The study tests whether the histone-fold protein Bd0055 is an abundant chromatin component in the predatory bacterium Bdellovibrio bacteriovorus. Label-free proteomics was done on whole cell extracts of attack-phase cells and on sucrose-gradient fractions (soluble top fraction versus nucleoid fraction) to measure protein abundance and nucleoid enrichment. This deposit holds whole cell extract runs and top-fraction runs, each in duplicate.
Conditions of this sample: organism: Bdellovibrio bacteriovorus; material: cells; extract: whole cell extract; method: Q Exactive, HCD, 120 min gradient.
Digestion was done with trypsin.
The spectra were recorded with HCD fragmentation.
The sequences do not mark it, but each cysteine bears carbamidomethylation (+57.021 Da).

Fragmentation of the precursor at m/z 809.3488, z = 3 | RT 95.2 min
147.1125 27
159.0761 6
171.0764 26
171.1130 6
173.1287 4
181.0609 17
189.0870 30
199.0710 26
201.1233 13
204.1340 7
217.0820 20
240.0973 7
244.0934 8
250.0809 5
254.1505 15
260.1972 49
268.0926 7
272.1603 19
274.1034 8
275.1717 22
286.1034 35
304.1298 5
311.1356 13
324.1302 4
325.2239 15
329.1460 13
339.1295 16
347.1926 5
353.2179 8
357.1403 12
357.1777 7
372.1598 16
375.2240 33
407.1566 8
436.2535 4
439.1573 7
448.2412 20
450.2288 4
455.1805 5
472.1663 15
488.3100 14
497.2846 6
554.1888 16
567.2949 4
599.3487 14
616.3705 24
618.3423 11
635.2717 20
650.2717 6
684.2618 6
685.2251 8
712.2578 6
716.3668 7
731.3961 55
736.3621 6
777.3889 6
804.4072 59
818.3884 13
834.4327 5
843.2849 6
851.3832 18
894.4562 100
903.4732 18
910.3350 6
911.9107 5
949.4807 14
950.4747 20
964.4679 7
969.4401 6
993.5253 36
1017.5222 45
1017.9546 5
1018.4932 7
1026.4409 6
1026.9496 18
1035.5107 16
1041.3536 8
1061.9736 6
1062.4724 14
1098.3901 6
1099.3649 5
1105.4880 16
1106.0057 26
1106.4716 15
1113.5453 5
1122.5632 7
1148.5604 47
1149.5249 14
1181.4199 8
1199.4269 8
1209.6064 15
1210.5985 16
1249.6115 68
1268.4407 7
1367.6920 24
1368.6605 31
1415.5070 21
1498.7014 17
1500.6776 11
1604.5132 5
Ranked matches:
1. ESSADDEGHMGTSEVYDQIDLK	99%
Modified residues: none | Elemental formula: C99H152N26O43S | Monoisotopic mass: 2425.0227 Da | Bonds covered: 16 of 21 | Protein: Zn-dependent protease (B9G79_13770, A0A1Z3NAS2) | Protein's organism: Bdellovibrio bacteriovorus | Measured neutral mass: 2425.025 Da | Stretches of unproven order: E1-S2, D5-G8, G11-T12
Fragment annotation: y1 147.1125 | int(SA) 159.0761 | a2 189.0870 | b2-H2O 199.0710 | b2 217.0820 | int(DQ) 244.0934 | y2 260.1972 | int(SAD) 274.1034 | b3-H2O 286.1034 | int(EGH) 324.1302 | b4-H2O 357.1403 | int(DQI) 357.1777 | y3 375.2240 | int(YDQ) 407.1566 | int(DEGH) 439.1573 | b5-H2O 472.1663 | y4 488.3100 | y5-NH3 599.3487 | y5 616.3705 | y6 731.3961 | y14^2 818.3884 | y7 894.4562 | b9-H2O 910.3350 | y8 993.5253 | y18^2 1026.4409 | b10-H2O 1041.3536 | y19^2 1061.9736 | b11-H2O 1098.3901 | y20^2 1105.4880 | y9 1122.5632 | b12-H2O 1199.4269 | y10 1209.6064 | y12 1367.6920 | b14-H2O 1415.5070 | y13 1498.7014